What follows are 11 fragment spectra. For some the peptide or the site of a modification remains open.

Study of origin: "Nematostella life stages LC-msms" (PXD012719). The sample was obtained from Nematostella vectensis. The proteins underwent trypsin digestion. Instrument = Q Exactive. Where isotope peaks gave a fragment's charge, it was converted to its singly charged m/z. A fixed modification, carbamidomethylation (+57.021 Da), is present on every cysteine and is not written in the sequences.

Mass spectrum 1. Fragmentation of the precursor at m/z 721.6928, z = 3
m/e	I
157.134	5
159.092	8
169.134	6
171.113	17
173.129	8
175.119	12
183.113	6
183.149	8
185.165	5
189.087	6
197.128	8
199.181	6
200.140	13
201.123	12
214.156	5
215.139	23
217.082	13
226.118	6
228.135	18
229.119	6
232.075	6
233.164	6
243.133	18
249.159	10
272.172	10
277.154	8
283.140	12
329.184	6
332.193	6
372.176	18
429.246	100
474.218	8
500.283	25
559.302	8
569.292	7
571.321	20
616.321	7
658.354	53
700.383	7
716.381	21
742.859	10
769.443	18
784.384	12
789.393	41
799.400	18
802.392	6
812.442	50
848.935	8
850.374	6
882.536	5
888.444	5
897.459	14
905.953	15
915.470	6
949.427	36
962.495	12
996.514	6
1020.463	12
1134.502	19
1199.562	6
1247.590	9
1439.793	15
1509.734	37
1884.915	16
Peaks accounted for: nothing assigned
Candidate sequences: no peptide assigned

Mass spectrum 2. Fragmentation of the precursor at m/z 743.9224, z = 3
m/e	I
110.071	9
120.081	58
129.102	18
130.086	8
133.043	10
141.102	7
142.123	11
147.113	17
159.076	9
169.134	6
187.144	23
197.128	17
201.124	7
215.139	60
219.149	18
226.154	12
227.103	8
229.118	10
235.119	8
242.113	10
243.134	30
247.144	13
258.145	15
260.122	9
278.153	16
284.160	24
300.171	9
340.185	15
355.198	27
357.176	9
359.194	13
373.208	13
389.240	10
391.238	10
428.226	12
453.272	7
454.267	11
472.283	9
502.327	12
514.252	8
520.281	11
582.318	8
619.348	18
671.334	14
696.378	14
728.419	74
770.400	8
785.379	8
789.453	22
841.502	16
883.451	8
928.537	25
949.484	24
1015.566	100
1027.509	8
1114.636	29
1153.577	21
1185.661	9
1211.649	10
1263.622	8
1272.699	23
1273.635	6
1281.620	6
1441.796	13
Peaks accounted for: nothing assigned
Candidate sequences: unidentified

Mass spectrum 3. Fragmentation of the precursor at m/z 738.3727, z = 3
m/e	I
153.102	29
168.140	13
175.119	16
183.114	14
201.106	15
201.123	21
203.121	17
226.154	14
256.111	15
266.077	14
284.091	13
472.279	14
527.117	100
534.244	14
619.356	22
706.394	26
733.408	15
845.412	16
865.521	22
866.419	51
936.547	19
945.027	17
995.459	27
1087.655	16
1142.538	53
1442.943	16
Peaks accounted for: {"y1+": 175.119, "y5+": 619.356, "y6+": 706.394, "b8+": 845.412, "y7+": 866.419, "y8+": 995.459, "y9+": 1142.538}
Candidate sequences: {"MASDDIVLLLFECSPLYAR": "strong"}
PTMs: only the fixed ones
Bond coverage: 7 of 18
From protein: L-fucose kinase (NEMVEDRAFT_v1g168454, A7SAS0)
Order taken from the database: M1-L8, P15-A18

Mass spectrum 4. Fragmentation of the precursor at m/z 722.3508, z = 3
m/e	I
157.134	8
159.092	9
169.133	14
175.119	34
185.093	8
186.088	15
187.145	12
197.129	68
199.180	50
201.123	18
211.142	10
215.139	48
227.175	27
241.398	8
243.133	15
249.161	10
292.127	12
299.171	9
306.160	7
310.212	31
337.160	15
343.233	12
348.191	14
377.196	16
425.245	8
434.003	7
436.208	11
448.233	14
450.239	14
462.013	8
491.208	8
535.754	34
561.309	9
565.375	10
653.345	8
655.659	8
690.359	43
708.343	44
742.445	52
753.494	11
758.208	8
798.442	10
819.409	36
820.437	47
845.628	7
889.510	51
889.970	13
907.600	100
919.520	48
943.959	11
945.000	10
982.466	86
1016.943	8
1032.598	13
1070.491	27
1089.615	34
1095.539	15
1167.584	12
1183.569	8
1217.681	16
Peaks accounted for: nothing assigned
Candidate sequences: no reliable match

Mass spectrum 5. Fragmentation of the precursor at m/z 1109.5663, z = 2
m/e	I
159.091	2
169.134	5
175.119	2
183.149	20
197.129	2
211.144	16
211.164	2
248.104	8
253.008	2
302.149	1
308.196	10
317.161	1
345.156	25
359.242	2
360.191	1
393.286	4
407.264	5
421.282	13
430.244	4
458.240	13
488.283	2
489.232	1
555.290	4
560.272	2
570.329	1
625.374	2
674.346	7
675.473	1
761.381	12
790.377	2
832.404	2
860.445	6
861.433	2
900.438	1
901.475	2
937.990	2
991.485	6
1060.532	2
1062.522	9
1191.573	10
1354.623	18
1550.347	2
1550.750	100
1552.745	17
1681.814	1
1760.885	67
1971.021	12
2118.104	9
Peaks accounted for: nothing assigned
Candidate sequences: no confident match

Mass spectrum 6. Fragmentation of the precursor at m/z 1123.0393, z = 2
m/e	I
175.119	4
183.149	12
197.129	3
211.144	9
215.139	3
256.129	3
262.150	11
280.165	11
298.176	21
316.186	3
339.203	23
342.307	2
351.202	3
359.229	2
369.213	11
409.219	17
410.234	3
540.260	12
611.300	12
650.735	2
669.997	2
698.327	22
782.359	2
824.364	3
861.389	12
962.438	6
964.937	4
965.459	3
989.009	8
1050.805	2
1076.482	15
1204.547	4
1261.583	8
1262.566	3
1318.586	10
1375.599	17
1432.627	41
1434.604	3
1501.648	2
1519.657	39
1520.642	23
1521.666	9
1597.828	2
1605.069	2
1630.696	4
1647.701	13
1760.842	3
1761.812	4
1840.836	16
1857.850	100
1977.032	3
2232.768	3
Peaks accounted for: nothing assigned
Candidate sequences: no reliable match

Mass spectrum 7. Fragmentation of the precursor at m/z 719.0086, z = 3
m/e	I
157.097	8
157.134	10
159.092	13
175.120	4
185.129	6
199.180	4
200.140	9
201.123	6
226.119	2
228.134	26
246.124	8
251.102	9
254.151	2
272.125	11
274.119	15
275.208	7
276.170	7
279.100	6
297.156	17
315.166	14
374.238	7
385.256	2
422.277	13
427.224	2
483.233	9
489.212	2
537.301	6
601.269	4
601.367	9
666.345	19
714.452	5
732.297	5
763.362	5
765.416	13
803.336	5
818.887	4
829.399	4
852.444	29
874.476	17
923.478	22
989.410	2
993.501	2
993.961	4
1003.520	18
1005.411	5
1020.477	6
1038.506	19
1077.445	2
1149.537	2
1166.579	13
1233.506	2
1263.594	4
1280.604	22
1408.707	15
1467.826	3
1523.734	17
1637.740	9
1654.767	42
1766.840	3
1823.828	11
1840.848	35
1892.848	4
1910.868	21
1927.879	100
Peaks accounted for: nothing assigned
Candidate sequences: no reliable match

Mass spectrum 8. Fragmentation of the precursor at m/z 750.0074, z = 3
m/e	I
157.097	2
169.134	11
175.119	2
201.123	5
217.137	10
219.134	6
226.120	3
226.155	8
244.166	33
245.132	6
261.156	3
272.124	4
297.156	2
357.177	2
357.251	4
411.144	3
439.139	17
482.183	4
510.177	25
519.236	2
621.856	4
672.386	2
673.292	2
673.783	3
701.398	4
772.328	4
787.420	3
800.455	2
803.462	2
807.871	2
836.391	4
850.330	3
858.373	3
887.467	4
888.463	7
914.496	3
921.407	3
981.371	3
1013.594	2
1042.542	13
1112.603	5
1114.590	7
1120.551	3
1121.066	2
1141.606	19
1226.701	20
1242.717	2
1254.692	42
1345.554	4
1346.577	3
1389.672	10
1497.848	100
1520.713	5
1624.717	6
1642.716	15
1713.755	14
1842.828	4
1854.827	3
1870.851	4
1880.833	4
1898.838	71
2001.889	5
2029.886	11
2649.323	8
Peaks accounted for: nothing assigned
Candidate sequences: no reliable match

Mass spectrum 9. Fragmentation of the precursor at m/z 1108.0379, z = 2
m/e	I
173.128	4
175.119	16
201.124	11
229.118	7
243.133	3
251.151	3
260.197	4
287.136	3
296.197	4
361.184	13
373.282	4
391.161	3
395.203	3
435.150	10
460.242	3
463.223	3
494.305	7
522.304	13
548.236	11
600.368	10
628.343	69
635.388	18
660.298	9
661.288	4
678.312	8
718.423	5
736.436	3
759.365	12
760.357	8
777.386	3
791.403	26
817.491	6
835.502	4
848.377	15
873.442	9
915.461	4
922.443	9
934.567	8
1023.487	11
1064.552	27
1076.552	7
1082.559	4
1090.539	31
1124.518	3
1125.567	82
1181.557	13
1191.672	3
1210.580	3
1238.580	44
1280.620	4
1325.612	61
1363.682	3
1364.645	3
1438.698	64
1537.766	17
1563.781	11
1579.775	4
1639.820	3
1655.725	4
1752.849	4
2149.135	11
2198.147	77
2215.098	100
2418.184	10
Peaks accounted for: nothing assigned
Candidate sequences: unknown

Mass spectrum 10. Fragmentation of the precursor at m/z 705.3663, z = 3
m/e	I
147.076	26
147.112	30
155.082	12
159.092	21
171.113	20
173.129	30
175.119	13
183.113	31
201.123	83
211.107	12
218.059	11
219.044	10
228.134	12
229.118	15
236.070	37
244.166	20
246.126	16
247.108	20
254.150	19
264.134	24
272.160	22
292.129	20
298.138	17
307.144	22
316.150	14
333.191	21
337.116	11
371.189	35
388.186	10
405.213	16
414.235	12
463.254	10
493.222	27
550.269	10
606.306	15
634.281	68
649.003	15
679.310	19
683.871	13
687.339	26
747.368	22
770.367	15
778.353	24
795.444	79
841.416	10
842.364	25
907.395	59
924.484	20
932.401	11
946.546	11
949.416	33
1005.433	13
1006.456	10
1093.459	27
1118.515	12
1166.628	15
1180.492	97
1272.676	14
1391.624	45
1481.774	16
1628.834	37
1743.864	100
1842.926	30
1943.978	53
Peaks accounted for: nothing assigned
Candidate sequences: no reliable match

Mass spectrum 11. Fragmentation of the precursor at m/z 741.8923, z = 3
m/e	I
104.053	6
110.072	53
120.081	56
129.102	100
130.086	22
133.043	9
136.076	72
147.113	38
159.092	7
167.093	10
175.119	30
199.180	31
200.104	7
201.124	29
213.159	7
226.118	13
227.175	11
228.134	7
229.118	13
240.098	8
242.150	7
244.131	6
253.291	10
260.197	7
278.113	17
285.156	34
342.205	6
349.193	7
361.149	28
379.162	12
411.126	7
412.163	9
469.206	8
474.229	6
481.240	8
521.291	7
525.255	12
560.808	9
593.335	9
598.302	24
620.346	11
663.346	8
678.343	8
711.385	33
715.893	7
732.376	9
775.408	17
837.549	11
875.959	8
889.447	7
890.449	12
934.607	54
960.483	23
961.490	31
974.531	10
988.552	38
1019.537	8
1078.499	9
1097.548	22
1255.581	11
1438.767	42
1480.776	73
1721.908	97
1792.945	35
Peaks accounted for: nothing assigned
Candidate sequences: no confident match